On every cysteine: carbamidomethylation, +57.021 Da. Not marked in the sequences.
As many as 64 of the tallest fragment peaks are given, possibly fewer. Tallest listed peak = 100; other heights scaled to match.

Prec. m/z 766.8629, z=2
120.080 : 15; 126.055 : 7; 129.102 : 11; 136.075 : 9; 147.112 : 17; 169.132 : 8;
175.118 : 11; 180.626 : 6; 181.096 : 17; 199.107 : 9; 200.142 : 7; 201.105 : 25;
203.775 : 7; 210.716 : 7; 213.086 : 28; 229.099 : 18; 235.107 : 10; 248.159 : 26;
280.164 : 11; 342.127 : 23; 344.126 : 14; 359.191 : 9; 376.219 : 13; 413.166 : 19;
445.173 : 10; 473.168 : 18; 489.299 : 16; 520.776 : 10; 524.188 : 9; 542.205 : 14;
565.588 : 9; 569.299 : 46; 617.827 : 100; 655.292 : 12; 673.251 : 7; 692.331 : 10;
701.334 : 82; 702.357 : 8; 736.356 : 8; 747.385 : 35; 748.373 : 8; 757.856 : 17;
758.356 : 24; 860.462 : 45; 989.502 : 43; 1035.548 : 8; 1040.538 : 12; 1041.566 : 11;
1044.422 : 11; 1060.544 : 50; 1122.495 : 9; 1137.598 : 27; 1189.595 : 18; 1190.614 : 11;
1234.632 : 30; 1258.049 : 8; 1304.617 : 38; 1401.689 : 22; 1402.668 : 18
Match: MPDEAELEELQTK - 99%
Elemental formula: C64H105N15O26S
Theoretical neutral mass: 1531.7076 Da
Share of listed intensity explained: 59%
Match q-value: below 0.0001
Measured neutral mass: 1531.711 Da
Peaks accounted for:
120.080 : 15 ?; 126.055 : 7 ?; 129.102 : 11 y1-H2O; 136.075 : 9 ?; 147.112 : 17 y1; 169.132 : 8 ?;
175.118 : 11 ?; 180.626 : 6 ?; 181.096 : 17 ?; 199.107 : 9 ?; 200.142 : 7 ?; 201.105 : 25 a2;
203.775 : 7 ?; 210.716 : 7 ?; 213.086 : 28 internal PD; 229.099 : 18 b2; 235.107 : 10 ?; 248.159 : 26 y2;
280.164 : 11 ?; 342.127 : 23 internal PDE; 344.126 : 14 b3; 359.191 : 9 y3-NH3; 376.219 : 13 y3; 413.166 : 19 internal PDEA;
445.173 : 10 a4; 473.168 : 18 b4; 489.299 : 16 y4; 520.776 : 10 ?; 524.188 : 9 ?; 542.205 : 14 internal PDEAE;
565.588 : 9 ?; 569.299 : 46 ?; 617.827 : 100 ?; 655.292 : 12 internal PDEAEL; 673.251 : 7 b6; 692.331 : 10 y12-H2O 2+;
701.334 : 82 y12 2+; 702.357 : 8 ?; 736.356 : 8 ?; 747.385 : 35 y6; 748.373 : 8 ?; 757.856 : 17 prec-H2O 2+;
758.356 : 24 prec-NH3 2+; 860.462 : 45 y7; 989.502 : 43 y8; 1035.548 : 8 ?; 1040.538 : 12 ?; 1041.566 : 11 ?;
1044.422 : 11 b9; 1060.544 : 50 y9; 1122.495 : 9 ?; 1137.598 : 27 ?; 1189.595 : 18 y10; 1190.614 : 11 ?;
1234.632 : 30 ?; 1258.049 : 8 ?; 1304.617 : 38 y11; 1401.689 : 22 y12; 1402.668 : 18 ?

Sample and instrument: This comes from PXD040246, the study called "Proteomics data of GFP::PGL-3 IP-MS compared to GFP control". Source species: Caenorhabditis elegans. Experimental condition: material: embryos; treatment: heat stress (26 °C); extract: GFP-Trap immunoprecipitation. Digested with trypsin. Spectra from Orbitrap Exploris 480, fragmentation method HCD.